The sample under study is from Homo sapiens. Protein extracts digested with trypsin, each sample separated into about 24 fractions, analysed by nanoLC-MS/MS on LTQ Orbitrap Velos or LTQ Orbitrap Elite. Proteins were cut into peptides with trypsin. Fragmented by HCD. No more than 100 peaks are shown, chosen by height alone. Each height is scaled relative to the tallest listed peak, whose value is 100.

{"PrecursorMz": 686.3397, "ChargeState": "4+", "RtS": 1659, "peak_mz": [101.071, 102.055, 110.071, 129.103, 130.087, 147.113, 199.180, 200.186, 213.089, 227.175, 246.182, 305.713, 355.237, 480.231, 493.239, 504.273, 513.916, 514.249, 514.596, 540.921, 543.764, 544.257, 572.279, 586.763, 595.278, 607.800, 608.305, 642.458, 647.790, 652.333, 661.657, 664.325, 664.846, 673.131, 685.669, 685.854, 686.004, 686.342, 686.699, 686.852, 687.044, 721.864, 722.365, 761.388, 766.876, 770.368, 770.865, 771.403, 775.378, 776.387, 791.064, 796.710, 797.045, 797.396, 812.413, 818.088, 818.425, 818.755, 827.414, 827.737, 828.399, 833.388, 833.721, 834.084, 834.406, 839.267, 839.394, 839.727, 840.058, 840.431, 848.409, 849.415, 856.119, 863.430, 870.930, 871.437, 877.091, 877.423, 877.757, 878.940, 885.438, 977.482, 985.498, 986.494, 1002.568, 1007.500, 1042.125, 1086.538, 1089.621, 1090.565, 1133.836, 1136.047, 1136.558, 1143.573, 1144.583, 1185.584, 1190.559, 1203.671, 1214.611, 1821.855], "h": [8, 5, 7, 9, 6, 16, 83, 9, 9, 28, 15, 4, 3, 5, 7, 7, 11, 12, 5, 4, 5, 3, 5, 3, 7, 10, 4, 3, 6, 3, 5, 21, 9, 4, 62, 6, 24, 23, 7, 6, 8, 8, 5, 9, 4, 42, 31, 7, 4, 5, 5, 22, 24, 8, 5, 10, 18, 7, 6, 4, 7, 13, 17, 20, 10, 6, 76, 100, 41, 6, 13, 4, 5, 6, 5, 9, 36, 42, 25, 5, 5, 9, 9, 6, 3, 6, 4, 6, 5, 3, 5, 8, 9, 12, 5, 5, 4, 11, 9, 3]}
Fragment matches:
147.113: y1
246.182: y2
504.273: y4
848.409: y8
493.239: y9++
543.764: y10++
572.279: y11++
664.325: y13++
770.368: y15++
513.916: y15+++
796.710: y23+++
839.394: y24+++
877.091: y25+++
227.175: b2
355.237: b3
129.103: y1-H2O
130.087: y1-NH3
985.498: b9-NH3
1185.584: b11-H2O
870.930: b17-NH3++
199.180: a2
686.342: parent++++
213.089: internal PD
101.071: immonium Q
102.055: immonium E
110.071: immonium H
200.186: a2 M+1
514.249: y15+++ M+1
770.865: y15++ M+1
797.045: y23+++ M+1
839.727: y24+++ M+1
840.058: y24+++ M+2
849.415: y8 M+1
871.437: b17-NH3++ M+1
877.423: y25+++ M+1
877.757: y25+++ M+2
986.494: b9-NH3 M+1
Plausible peptides:
- LLQARVM[Oxidation]SSSNPDLAGTHSAADEEVK - 90%
Modifications: oxidation on M7; Calculated mass: 2741.3290 Da; Error: +0.2 ppm; Share of listed intensity explained: 61%; Backbone bonds with an ion: 12 of 25; Precursor neutral mass: 2741.330 Da